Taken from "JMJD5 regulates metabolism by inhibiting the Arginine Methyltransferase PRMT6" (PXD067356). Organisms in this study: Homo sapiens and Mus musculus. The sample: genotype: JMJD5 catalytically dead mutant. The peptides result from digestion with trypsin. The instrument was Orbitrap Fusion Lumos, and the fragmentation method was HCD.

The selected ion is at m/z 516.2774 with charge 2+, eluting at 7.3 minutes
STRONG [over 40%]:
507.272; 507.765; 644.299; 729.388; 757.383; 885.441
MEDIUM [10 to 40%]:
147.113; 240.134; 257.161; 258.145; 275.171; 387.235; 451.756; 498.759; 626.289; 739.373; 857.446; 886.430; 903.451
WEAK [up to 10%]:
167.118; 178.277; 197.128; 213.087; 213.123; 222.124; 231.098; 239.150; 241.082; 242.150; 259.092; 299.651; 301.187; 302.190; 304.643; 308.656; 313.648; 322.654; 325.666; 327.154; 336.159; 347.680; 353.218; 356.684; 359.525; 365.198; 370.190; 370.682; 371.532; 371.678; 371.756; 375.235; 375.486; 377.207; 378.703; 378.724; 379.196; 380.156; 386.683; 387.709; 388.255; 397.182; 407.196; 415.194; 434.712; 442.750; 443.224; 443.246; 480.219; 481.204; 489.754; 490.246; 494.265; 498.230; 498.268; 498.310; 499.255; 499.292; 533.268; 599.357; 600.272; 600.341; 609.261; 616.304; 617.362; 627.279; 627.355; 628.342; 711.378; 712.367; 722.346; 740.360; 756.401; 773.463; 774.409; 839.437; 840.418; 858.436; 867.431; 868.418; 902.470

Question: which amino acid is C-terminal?
That is lysine (K).

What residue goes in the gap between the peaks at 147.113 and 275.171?
The two peaks differ by 128.058; this matches glutamine (Q), residue mass 128.059.

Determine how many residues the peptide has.
Residues: 8.

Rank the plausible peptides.
#1 EERTQLQK (0.95)

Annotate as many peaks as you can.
[(147.113, "y(1) +K"), (275.171, "y(2) +Q"), (388.255, "y(3) +L"), (617.362, "y(5) +TQ"), (773.463, "y(6) +R"), (387.235, "y(6) 2+"), (451.756, "y(7) 2+ +E"), (259.092, "b(2) +EE"), (415.194, "b(3) +R"), (644.299, "b(5) +TQ"), (322.654, "b(5) 2+"), (757.383, "b(6) +L"), (379.196, "b(6) 2+"), (885.441, "b(7) +Q"), (443.224, "b(7) 2+"), (257.161, "y(2)-H2O"), (258.145, "y(2)-NH3"), (499.292, "y(4)-NH3"), (599.357, "y(5)-H2O"), (378.724, "y(6)-NH3 2+"), (442.750, "y(7)-H2O 2+"), (443.246, "y(7)-NH3 2+"), (241.082, "b(2)-H2O"), (397.182, "b(3)-H2O"), (498.230, "b(4)-H2O"), (626.289, "b(5)-H2O"), (627.279, "b(5)-NH3"), (313.648, "b(5)-H2O 2+"), (739.373, "b(6)-H2O"), (740.360, "b(6)-NH3"), (370.190, "b(6)-H2O 2+"), (370.682, "b(6)-NH3 2+"), (867.431, "b(7)-H2O"), (868.418, "b(7)-NH3"), (434.712, "b(7)-NH3 2+"), (231.098, "a(2)"), (616.304, "a(5)"), (729.388, "a(6)"), (857.446, "a(7)"), (507.272, "prec-H2O 2+"), (507.765, "prec-NH3 2+"), (242.150, "internal QL")]